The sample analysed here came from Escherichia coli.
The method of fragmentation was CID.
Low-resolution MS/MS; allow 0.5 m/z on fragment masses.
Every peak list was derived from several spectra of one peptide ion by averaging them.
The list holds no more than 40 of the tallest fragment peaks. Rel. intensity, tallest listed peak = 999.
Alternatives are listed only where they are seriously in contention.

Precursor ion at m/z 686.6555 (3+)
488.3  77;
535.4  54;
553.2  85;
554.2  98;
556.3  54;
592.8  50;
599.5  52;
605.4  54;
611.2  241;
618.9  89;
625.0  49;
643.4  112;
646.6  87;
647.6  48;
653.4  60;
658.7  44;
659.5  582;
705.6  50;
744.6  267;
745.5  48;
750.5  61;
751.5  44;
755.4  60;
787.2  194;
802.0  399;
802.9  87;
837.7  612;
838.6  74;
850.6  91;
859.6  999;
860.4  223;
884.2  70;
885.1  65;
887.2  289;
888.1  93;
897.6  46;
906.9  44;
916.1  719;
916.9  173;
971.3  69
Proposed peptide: QVIDDMATDATM(ox)FDVNKK
Match probability: 98%
Modifications: oxidation on M12
Molecular formula: C86H140N22O32S2
Organism: Escherichia coli
Order not fixed by the main ion series: Q1-V2, M6-A7, A10-T11, F13-D14, V15-K18
Matched peaks: 488.3 y4, 535.4 y9²⁺, 553.2 b5-H2O, 554.2 b5-NH3, 592.8 y10²⁺, 611.2 y16³⁺, 643.4 y11²⁺, 744.6 y13²⁺, 750.5 y6, 755.4 b7-H2O, 802.0 y14²⁺, 850.6 y15-H2O²⁺, 859.6 y15²⁺, 897.6 y7, 916.1 y16²⁺